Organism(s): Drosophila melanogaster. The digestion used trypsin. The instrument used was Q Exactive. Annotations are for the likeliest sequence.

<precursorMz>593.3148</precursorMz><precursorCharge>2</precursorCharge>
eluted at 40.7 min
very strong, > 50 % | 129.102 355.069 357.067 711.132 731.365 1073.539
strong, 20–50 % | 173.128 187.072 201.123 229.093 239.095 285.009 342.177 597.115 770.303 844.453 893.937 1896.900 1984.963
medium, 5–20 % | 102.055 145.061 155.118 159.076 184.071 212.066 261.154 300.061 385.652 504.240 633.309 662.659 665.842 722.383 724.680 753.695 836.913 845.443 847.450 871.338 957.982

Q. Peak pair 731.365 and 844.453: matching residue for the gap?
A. Here the gap is 113.088, a match for leucine or isoleucine (L/I) with its residue mass of 113.084.

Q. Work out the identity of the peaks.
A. y(1)-H2O+ = 129.10, b(2)-NH3+ = 212.07, b(2)+ = 229.09, y(2)+ = 261.15, b(3)+ = 342.18, y(5)+ = 504.24, b(7)-NH3+ = 722.38, y(7)+ = 731.37, y(8)+ = 844.45

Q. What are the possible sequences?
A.
1) NNLIVQGADNK 99%